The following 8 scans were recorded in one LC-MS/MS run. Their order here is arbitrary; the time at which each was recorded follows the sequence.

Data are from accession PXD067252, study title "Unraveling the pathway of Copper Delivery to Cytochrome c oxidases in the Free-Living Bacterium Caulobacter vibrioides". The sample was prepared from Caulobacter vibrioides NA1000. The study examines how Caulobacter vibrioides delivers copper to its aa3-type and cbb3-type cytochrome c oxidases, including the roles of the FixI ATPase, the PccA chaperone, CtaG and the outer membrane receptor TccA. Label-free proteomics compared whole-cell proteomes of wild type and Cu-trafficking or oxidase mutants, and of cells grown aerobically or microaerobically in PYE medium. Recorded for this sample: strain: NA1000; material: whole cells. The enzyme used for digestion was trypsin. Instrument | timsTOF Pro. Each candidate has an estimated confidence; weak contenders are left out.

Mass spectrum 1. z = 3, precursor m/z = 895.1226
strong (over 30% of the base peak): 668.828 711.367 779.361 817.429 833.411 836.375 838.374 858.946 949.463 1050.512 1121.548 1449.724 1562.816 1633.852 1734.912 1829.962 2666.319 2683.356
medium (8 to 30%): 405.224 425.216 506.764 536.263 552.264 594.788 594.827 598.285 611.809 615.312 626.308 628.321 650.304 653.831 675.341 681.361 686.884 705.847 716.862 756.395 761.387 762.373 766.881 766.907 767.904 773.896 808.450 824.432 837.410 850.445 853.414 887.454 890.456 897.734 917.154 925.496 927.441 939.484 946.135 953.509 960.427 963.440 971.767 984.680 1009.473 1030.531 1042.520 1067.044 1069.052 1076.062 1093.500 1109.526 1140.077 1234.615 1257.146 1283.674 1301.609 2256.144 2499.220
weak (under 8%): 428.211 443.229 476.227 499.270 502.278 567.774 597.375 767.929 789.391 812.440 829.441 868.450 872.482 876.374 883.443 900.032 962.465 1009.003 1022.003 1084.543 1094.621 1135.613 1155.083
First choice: LAGGETVQDHLTNLIATIGENMMVR [99%]
What each peak is: 405.224 [y3] | 428.211 [b5] | 536.263 [y4] | 552.264 [y10-H2O^2] | 611.809 [b12^2] | 628.321 [b7] | 650.304 [y5] | 668.828 [b13^2] | 716.862 [b14-NH3^2] | 756.395 [b8] | 779.361 [y6] | 817.429 [b16^2] | 829.441 [y15-H2O^2] | 836.375 [y7] | 853.414 [b9-H2O] | 858.946 [b17-H2O^2] | 949.463 [y8] | 1009.003 [b20-NH3^2] | 1050.512 [y9] | 1069.052 [y19-H2O^2] | 1121.548 [b11] | 1140.077 [b22^2] | 1234.615 [y11] | 1449.724 [b14] | 1562.816 [b15] | 1633.852 [b16] | 1734.912 [b17] | 1829.962 [b18-H2O] | 2256.144 [y20] | 2499.220 [y23] | 2683.356 [precursor]
Probable second peptide in the scan: TFHIGGTAQVAEQSFFEASNEGTVR (3+, m/z 895.09): 675.341 [y6] | 762.373 [y7] | 833.411 [y8] | 1109.526 [y10]
Recorded at 45.8 min

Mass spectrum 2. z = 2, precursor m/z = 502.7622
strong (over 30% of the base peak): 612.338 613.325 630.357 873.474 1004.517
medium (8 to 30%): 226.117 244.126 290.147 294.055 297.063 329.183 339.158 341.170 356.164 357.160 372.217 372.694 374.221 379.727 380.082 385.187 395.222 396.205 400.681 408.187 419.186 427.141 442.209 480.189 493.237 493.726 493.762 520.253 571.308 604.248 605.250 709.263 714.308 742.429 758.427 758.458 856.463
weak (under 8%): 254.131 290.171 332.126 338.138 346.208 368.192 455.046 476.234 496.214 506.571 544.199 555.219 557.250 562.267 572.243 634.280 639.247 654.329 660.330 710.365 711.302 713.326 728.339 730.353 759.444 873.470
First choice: MDKQGVAQK [98%]
What each peak is: 329.183 [y3-NH3] | 346.208 [y3] | 357.160 [b3-H2O] | 379.727 [y7^2] | 493.762 [precursor-H2O^2] | 613.325 [y6-NH3] | 630.357 [y6] | 713.326 [b7-NH3] | 730.353 [b7] | 758.458 [y7] | 856.463 [y8-NH3] | 873.474 [y8] | 1004.517 [precursor]
Recorded at 6.1 min

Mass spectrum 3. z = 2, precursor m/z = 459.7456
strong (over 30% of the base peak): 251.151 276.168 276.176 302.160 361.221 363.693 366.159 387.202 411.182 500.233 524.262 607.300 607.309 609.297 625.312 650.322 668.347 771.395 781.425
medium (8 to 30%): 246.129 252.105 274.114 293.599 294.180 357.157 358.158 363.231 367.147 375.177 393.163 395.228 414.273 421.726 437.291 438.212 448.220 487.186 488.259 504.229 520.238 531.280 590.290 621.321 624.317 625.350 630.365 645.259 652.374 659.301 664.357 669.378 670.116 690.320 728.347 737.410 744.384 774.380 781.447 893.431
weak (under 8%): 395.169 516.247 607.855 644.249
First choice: HLC[Carbamidomethyl]LTFK [99%]
What each peak is: 251.151 [b2] | 276.168 [y2-H2O] | 294.180 [y2] | 393.163 [b3-H2O] | 395.228 [y3] | 411.182 [b3] | 524.262 [b4] | 607.300 [b5-H2O] | 625.312 [b5] | 650.322 [y5-H2O] | 668.347 [y5] | 781.425 [y6]
Recorded at 28.7 min

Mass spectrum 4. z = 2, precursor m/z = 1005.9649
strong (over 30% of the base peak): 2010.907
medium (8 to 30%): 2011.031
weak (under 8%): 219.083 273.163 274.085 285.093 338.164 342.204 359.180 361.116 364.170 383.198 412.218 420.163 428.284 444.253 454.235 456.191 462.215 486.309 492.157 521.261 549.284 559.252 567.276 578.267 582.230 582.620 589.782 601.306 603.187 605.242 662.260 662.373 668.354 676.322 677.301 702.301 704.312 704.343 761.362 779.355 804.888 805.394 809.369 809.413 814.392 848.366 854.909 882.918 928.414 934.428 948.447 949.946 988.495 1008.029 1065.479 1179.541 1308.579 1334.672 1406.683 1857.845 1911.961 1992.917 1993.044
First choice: DMGGMLVELMETPKDAHH [90%]
What each peak is: 219.083 [a2] | 342.204 [internal-LVE] | 361.116 [b4] | 364.170 [y3] | 412.218 [internal-PKDA] | 492.157 [b5] | 589.782 [y10^2] | 605.242 [b6] | 704.312 [b7] | 704.343 [y6] | 805.394 [y7] | 882.918 [y16^2] | 928.414 [b17^2] | 934.428 [y8] | 948.447 [y17^2] | 1065.479 [y9] | 1406.683 [y12] | 2010.907 [precursor]
Recorded at 43.1 min

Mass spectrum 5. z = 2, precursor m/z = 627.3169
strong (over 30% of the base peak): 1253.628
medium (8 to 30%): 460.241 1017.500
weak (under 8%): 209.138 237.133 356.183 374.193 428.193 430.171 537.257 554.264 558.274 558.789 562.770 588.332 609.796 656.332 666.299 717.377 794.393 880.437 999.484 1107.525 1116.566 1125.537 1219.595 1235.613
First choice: HVHYEKPSEK [99%]
What each peak is: 209.138 [a2] | 237.133 [b2] | 356.183 [b3-H2O] | 374.193 [b3] | 430.171 [internal-HYE] | 460.241 [y4] | 537.257 [b4] | 554.264 [b9^2] | 558.789 [y9^2] | 588.332 [y5] | 666.299 [b5] | 717.377 [y6] | 794.393 [b6] | 880.437 [y7] | 999.484 [y8-H2O] | 1017.500 [y8] | 1107.525 [b9] | 1116.566 [y9] | 1253.628 [precursor]
Recorded at 12.5 min

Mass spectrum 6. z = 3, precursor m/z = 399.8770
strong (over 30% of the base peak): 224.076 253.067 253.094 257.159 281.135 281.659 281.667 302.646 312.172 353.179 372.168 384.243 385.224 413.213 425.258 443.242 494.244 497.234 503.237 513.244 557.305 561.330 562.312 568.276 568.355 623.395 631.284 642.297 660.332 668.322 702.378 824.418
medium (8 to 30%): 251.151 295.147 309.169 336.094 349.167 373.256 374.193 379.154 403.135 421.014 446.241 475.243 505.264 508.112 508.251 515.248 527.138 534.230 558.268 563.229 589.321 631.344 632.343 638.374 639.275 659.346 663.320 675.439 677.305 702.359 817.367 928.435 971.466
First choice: LPYFDHIHR [99%]
What each peak is: 281.667 [y4^2] | 295.147 [y2-NH3] | 312.172 [y2] | 425.258 [y3] | 494.244 [y7^2] | 562.312 [y4] | 659.346 [y5-H2O] | 660.332 [y5-NH3] | 824.418 [y6]
Recorded at 28.5 min

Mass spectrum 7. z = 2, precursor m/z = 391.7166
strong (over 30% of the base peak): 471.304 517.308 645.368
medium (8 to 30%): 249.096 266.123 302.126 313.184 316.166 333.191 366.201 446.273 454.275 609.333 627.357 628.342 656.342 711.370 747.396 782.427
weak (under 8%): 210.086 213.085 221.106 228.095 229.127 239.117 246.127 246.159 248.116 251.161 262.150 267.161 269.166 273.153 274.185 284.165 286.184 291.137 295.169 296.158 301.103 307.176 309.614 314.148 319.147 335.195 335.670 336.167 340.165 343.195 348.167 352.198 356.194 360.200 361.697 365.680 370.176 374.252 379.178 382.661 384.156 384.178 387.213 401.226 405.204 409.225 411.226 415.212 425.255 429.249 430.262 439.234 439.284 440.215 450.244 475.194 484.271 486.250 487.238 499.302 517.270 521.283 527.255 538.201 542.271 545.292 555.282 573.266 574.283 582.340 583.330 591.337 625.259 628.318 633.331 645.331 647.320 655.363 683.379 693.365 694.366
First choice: HQAIASR [99%]
What each peak is: 248.116 [b2-H2O] | 249.096 [b2-NH3] | 262.150 [y2] | 266.123 [b2] | 313.184 [internal-QAI] | 316.166 [y3-NH3] | 319.147 [b3-H2O] | 333.191 [y3] | 343.195 [internal-AIAS] | 429.249 [y4-NH3] | 446.273 [y4] | 450.244 [b4] | 499.302 [y5-H2O] | 517.308 [y5] | 521.283 [b5] | 627.357 [y6-H2O] | 628.342 [y6-NH3] | 645.368 [y6] | 782.427 [precursor]
Recorded at 6.0 min

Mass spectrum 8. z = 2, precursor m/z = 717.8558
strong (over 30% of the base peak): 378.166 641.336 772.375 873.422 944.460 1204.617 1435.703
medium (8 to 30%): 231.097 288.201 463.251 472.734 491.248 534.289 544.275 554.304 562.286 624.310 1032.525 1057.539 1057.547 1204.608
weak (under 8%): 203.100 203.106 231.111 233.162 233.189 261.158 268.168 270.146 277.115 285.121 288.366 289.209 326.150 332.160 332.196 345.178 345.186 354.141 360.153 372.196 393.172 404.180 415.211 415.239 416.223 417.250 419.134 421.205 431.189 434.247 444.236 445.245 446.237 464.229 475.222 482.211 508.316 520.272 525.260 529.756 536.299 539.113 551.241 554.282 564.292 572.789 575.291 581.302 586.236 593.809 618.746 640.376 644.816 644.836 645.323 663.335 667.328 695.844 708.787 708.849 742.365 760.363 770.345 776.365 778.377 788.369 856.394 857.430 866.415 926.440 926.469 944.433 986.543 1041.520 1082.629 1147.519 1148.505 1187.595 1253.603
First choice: TEFLATMSHEIR [99%]
What each peak is: 203.106 [a2] | 231.097 [b2] | 261.158 [internal-FL] | 277.115 [internal-EF] | 288.201 [y2] | 332.196 [internal-FLA] | 354.141 [internal-SHE] | 360.153 [b3-H2O] | 378.166 [b3] | 417.250 [y3] | 472.734 [y8^2] | 491.248 [b4] | 520.272 [y9-H2O^2] | 534.289 [a5] | 536.299 [y4-H2O] | 544.275 [b5-H2O] | 554.304 [y4] | 562.286 [b5] | 593.809 [y10-H2O^2] | 624.310 [y5-NH3] | 641.336 [y5] | 645.323 [b6-H2O] | 663.335 [b6] | 667.328 [y11^2] | 708.849 [precursor-H2O^2] | 772.375 [y6] | 776.365 [b7-H2O] | 856.394 [y7-NH3] | 873.422 [y7] | 926.440 [y8-H2O] | 944.460 [y8] | 1057.547 [y9] | 1147.519 [b10] | 1187.595 [y10-NH3] | 1204.617 [y10]
Recorded at 34.3 min